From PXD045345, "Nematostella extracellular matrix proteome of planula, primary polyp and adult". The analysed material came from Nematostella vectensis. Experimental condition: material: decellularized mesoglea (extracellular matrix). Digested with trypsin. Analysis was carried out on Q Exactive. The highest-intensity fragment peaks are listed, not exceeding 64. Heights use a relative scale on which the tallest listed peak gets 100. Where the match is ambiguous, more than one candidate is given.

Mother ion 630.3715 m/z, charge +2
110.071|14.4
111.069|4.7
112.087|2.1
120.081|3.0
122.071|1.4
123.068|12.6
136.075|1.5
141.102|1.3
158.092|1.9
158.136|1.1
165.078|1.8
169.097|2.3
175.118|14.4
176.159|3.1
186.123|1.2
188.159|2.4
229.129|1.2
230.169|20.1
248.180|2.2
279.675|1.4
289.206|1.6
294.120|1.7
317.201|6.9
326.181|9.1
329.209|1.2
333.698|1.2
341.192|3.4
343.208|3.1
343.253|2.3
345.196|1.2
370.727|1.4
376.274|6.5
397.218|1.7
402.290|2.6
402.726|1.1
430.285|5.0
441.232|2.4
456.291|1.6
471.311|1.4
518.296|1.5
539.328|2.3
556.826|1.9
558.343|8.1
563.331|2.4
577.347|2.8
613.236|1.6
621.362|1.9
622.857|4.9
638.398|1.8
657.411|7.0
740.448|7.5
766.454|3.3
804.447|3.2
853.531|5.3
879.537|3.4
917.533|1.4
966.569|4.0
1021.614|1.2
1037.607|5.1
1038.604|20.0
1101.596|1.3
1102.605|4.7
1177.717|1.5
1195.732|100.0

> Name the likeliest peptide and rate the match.
1) [+229.1629]-SIQVM[+15.9949]LPAR - 99%

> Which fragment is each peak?
112.087 → immonium R-NH3
158.092 → y1-NH3
175.118 → y1
229.129 → y2-NH3
230.169 → whole tag
289.206 → a1
317.201 → b1
326.181 → y3-NH3
343.208 → y3
402.290 → a2
430.285 → b2
456.291 → y4
539.328 → y5-CH4SO
558.343 → b3
621.362 → precursor-H2O 2+
638.398 → y6-CH4SO
657.411 → b4
740.448 → b5-CH4SO
766.454 → y7-CH4SO
804.447 → b5
853.531 → b6-CH4SO
879.537 → y8-CH4SO
917.533 → b6

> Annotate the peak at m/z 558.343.
Peak m/z 558.343 -> b3: the first 3 residues (SIQ), charge 1+.

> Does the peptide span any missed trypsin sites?
None were missed.

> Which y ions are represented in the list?
y1, y3 and y4.